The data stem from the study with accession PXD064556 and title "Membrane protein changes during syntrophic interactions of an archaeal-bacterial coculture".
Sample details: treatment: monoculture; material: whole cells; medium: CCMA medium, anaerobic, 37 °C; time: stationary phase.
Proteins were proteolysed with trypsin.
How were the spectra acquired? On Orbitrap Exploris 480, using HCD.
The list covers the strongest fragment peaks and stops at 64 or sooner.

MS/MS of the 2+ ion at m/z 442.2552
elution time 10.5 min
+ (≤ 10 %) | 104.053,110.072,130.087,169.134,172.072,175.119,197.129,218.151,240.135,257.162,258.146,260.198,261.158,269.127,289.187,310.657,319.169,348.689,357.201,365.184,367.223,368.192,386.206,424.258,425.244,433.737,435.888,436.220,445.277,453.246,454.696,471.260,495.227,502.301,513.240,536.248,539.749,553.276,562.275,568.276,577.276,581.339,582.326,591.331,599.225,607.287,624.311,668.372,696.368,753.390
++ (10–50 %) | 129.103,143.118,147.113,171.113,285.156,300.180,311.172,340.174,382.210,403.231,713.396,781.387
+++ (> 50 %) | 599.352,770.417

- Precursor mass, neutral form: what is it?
  882.496 Da, calculated as (m/z − 1.00728) × 2.

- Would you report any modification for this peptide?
  No reportable modification.

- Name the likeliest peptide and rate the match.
  IGNPVNAAK
Estimated probability: 99%

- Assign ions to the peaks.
  y6 599.35
y8 770.42
b2 171.11
y1-H2O 129.10
y7 713.40
y6²⁺ 300.18
y4 403.23
a2 143.12
b3 285.16
y1 147.11
NPV internal 311.17
b4 382.21
y5 502.30
y8-NH3 753.39
PVNAA internal 453.25
y1-NH3 130.09
y7²⁺ 357.20
y3 289.19
y2 218.15
y6-NH3 582.33
GN internal 172.07
y7-NH3²⁺ 348.69
y4-NH3 386.21
parent-NH3²⁺ 433.74
PV-CO internal 169.13
y7-NH3 696.37
PV internal 197.13
a3 257.16
b4-NH3 365.18
GNPV internal 368.19
GNP internal 269.13

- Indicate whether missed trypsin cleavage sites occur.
  None were missed.